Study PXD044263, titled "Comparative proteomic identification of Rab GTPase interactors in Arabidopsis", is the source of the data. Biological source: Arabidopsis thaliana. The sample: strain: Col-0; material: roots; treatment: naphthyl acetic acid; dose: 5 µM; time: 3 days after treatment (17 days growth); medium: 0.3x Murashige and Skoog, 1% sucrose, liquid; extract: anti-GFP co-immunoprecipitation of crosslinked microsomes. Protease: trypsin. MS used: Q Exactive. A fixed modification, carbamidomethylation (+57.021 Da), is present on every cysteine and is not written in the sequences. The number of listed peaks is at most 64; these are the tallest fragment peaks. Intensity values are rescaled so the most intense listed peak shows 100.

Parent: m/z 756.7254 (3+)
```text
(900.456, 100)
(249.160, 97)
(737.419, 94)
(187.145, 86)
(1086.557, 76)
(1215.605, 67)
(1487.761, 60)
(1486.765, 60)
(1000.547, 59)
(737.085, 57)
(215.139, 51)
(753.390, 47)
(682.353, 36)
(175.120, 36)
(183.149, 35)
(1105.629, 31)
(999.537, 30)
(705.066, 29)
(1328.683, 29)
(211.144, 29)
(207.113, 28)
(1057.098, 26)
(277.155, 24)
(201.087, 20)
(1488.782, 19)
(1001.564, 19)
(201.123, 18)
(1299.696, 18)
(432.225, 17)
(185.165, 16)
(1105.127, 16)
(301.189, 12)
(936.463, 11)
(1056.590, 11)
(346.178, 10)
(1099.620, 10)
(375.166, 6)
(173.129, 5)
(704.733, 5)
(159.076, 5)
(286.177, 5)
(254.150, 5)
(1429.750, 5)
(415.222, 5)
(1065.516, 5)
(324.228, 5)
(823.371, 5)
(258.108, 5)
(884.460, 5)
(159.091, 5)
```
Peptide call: LYSFTGIGTLESVFASYKER (near certain)
Theoretical neutral mass: 2267.1474 Da | Cleavages seen: 11 of 19 | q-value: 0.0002 | Observed mass: 2267.154 Da | Order taken from the database: L1-Y2, S3-I7, S16-E19
Assigned peaks: 175.120 [y1], 682.353 [y5], 753.390 [y6], 900.456 [y7], 999.537 [y8], 1086.557 [y9], 1215.605 [y10], 1328.683 [y11], 1429.750 [y12], 1486.765 [y13], 277.155 [b2], 346.178 [b3-H2O], 249.160 [a2], 159.076 [int TG], 187.145 [int TL-CO], 215.139 [int TL], 1487.761 [y13 isotope]